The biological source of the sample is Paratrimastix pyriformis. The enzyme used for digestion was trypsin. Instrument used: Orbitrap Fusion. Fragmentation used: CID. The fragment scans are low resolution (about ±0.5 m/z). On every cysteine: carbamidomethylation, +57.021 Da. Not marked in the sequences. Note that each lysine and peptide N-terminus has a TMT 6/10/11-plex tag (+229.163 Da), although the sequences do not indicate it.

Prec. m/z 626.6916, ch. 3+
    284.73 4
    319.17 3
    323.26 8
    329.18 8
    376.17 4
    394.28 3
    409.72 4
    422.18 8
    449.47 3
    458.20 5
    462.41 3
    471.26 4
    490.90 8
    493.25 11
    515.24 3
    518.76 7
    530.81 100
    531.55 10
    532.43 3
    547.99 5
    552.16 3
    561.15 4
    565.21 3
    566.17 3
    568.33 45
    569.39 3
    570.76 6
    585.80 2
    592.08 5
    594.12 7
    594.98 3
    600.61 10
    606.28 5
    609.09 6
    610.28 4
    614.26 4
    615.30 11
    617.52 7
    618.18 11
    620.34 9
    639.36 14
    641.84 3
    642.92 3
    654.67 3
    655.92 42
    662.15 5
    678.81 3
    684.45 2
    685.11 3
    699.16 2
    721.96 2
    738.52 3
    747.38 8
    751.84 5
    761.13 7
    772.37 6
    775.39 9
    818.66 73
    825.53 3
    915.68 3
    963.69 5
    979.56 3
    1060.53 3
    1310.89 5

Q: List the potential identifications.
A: FIAWAPPQVAPAAPGR
Confidence: 0.99

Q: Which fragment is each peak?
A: 329.18 (y3); 462.41 (a2); 471.26 (y5); 530.81 (y11++); 568.33 (y6); 569.39 (y6 13C); 620.34 (b9++); 639.36 (y7); 655.92 (b10++); 738.52 (y8); 747.38 (b4); 775.39 (b13++); 818.66 (b5); 915.68 (b6); 963.69 (y10); 1060.53 (y11); 1310.89 (b10)

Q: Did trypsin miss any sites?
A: Missed cleavages: none.

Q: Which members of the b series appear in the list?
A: b4, b5, b6, b9, b10 and b13.

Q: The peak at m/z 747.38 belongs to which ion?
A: That peak, m/z 747.38, is b4: the first 4 residues (FIAW), charge 1+.